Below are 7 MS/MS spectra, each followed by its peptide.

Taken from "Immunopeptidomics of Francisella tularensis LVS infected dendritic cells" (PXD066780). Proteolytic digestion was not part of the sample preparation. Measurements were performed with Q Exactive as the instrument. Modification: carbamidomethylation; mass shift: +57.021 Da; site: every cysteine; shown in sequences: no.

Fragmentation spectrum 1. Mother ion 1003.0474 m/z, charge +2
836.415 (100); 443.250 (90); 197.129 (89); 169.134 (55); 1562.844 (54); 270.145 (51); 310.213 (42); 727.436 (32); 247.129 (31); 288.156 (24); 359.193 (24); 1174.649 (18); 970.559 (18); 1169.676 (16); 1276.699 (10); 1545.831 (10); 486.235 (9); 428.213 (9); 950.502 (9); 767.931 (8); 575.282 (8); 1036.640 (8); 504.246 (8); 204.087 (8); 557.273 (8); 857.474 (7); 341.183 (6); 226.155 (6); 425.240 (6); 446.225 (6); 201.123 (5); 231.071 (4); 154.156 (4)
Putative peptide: SSIASFKDPKISTSLPVLD
Posterior probability: 90%
Fragment annotation: 247.129: y2; 443.250: y4; 1169.676: y11; 288.156: b3; 359.193: b4; 446.225: b5; 836.415: b8; 1174.649: b11; 1562.844: b15; 425.240: y4-H2O; 270.145: b3-H2O; 341.183: b4-H2O; 428.213: b5-H2O; 575.282: b6-H2O; 169.134: internal PV-CO; 197.129: internal PV; 201.123: internal SI; 226.155: internal PK; 310.213: internal LPV

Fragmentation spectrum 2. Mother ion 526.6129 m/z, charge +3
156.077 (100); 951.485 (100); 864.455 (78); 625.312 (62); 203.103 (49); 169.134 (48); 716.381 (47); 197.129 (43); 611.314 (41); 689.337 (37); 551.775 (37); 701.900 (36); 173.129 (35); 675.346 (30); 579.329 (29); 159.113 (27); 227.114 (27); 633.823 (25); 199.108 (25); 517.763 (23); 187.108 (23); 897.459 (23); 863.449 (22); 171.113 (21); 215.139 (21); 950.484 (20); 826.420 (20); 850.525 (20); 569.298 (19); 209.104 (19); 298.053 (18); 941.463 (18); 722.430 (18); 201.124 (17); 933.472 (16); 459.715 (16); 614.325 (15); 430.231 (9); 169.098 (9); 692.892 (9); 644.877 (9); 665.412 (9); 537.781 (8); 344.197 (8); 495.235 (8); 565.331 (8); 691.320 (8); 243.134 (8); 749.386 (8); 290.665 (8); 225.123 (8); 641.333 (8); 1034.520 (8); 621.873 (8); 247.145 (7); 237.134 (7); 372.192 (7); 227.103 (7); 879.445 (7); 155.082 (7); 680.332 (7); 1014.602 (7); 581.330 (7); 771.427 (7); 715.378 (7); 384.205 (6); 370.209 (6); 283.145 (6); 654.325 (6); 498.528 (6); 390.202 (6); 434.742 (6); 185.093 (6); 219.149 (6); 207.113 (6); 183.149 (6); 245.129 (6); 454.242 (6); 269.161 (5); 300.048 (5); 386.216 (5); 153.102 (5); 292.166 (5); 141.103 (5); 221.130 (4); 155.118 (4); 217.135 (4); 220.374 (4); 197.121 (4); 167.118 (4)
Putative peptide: TPVFVHAGPFANIAH
Posterior probability: 98%
Fragment annotation: 156.077: y1; 227.114: y2; 454.242: y4; 826.420: y8; 897.459: y9; 1034.520: y10; 517.763: y10++; 199.108: b2; 209.104: y2-H2O; 611.314: b12-NH3++; 171.113: a2

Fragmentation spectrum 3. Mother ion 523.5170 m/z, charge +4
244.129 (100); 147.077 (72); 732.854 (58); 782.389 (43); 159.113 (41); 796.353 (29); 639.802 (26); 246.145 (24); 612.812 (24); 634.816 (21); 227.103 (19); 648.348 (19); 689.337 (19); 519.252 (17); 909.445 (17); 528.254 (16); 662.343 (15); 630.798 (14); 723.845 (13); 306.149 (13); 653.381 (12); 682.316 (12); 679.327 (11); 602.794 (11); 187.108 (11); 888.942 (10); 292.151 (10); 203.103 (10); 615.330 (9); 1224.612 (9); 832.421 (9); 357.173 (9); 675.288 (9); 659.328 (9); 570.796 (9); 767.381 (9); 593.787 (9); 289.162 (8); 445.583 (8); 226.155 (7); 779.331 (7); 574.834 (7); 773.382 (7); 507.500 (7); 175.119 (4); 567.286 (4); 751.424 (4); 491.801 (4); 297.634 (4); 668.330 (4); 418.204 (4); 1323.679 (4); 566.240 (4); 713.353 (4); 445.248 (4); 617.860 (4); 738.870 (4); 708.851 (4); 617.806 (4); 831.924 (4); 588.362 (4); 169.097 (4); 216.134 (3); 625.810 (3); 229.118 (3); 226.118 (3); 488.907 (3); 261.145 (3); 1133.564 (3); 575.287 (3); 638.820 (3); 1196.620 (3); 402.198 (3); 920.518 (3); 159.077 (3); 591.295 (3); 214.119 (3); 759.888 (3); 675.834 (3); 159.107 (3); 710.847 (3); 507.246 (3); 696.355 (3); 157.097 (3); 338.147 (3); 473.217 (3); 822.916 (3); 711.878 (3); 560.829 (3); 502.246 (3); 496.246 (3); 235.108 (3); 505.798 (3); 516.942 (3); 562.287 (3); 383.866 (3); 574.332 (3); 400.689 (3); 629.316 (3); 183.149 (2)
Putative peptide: SVGAGHFRSPHTTEVVGGAPQ
Posterior probability: 99%
Fragment annotation: 147.077: y1; 187.108: b2; 244.129: b3; 1133.564: b11; 567.286: b11++; 617.806: b12++; 668.330: b13++; 732.854: b14++; 488.907: b14+++; 782.389: b15++; 831.924: b16++; 888.942: b18++; 227.103: y2-NH3; 169.097: b2-H2O; 226.118: b3-H2O; 659.328: b13-H2O++; 723.845: b14-H2O++; 773.382: b15-H2O++; 822.916: b16-H2O++; 159.113: a2; 216.134: a3; 519.252: precursor-NH3++++; 157.097: internal VG; 203.103: internal TT; 214.119: internal VGG; 229.118: internal EV

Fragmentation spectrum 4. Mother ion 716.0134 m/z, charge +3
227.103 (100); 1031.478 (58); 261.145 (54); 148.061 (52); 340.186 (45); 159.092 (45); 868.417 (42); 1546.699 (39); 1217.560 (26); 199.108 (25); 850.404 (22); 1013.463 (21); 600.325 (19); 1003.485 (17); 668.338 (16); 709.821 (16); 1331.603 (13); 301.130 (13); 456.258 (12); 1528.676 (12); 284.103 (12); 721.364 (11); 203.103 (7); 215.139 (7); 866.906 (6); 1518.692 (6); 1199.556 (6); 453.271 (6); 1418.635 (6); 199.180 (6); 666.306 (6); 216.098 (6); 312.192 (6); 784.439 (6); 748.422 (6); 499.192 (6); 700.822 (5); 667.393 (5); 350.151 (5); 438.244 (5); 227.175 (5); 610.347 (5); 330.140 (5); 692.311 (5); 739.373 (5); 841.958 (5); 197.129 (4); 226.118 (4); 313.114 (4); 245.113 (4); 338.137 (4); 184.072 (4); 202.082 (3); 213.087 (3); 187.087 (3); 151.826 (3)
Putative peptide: ELGRPDAEYWNSQPEILE
Posterior probability: 90%
Fragment annotation: 148.061: y1; 261.145: y2; 600.325: y5; 456.258: b4; 668.338: b6; 739.373: b7; 868.417: b8; 1031.478: b9; 1217.560: b10; 1331.603: b11; 666.306: b11++; 1418.635: b12; 709.821: b12++; 1546.699: b13; 438.244: b4-H2O; 721.364: b7-H2O; 850.404: b8-H2O; 1013.463: b9-H2O; 1199.556: b10-H2O; 700.822: b12-H2O++; 1528.676: b13-H2O; 215.139: a2; 1003.485: a9; 1518.692: a13; 184.072: internal NS-H2O; 199.108: internal PE-CO; 199.180: internal IL-CO; 202.082: internal NS; 213.087: internal PD; 216.098: internal SQ; 226.118: internal QP; 227.103: internal PE; 227.175: internal IL; 301.130: internal WN; 330.140: internal NSQ; 340.186: internal PEI; 350.151: internal YW; 453.271: internal PEIL; 159.092: imm(W)

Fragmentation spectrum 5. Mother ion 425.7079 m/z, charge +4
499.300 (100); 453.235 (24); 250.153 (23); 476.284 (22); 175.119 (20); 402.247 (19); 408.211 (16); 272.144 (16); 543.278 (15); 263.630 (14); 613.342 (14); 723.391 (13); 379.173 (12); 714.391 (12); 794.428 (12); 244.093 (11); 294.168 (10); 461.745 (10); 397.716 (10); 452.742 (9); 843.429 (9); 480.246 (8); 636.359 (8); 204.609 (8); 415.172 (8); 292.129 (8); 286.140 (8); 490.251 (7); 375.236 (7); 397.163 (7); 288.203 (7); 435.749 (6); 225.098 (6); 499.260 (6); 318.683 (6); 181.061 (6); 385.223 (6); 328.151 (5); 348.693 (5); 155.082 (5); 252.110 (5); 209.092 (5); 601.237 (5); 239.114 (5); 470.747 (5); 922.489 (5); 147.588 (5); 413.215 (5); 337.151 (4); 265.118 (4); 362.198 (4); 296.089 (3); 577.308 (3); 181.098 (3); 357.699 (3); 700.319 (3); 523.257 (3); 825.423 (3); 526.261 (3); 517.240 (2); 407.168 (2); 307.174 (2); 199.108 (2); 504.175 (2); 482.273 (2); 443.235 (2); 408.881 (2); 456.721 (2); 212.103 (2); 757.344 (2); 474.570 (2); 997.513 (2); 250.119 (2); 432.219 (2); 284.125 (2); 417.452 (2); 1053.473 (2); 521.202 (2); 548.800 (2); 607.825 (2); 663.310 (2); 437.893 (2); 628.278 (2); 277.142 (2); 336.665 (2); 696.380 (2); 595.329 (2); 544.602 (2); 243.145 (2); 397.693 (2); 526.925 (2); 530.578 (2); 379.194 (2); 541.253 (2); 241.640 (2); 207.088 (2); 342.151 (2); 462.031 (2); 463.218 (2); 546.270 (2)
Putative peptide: DQENKYQASHPNLR
Posterior probability: 99%
Fragment annotation: 175.119: y1; 288.203: y2; 402.247: y3; 499.300: y4; 250.153: y4++; 636.359: y5; 318.683: y5++; 723.391: y6; 362.198: y6++; 794.428: y7; 397.716: y7++; 922.489: y8; 461.745: y8++; 543.278: y9++; 443.235: y11+++; 244.093: b2; 385.223: y3-NH3; 482.273: y4-NH3; 241.640: y4-NH3++; 452.742: y8-H2O++; 453.235: y8-NH3++; 207.088: internal SH-H2O; 212.103: internal PN; 225.098: internal SH; 243.145: internal NK; 292.129: internal YQ

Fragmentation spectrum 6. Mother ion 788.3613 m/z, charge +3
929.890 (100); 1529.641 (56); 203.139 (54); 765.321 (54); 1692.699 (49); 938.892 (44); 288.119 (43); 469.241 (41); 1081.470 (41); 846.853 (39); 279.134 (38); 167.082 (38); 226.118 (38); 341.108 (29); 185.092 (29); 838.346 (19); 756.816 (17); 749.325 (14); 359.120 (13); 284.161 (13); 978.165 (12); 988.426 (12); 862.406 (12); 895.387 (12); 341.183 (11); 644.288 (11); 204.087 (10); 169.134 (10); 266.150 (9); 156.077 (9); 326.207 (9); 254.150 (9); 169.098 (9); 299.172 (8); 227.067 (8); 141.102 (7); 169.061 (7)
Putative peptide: EDNMYKRSNEFDYPSVGQLA
Posterior probability: 90%
Fragment annotation: 203.139: y2; 359.120: b3; 1529.641: b12; 765.321: b12++; 1692.699: b13; 846.853: b13++; 895.387: b14++; 938.892: b15++; 988.426: b16++; 227.067: b2-H2O; 341.108: b3-H2O; 756.816: b12-NH3++; 838.346: b13-NH3++; 929.890: b15-H2O++; 167.082: internal PS-H2O; 185.092: internal PS; 266.150: internal PSV-H2O; 284.161: internal PSV; 299.172: internal GQL; 341.183: internal PSVG; 469.241: internal PSVGQ

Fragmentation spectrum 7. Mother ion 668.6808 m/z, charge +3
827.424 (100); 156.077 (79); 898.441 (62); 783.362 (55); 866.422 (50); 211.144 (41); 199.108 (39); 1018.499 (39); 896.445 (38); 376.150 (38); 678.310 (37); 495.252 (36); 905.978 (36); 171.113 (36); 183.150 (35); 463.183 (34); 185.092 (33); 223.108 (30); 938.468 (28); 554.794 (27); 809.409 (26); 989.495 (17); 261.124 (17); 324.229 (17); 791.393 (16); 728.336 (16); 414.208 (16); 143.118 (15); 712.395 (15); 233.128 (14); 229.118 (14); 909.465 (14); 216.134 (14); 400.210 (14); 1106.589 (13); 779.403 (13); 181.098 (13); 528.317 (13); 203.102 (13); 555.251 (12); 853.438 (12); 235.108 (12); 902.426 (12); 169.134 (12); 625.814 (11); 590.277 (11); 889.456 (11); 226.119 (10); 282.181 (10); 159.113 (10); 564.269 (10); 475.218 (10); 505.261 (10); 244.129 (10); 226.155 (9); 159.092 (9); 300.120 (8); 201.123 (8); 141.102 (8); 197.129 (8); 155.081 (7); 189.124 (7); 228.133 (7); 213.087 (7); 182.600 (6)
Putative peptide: VADKEFHAPLIIDENGVH
Posterior probability: 90%
Fragment annotation: 156.077: y1; 555.251: y5; 783.362: y7; 896.445: y8; 505.261: y9++; 1106.589: y10; 171.113: b2; 414.208: b7++; 898.441: b8; 554.794: b10++; 199.108: b4-NH3++; 143.118: a2; 282.181: internal APL; 324.229: internal PLI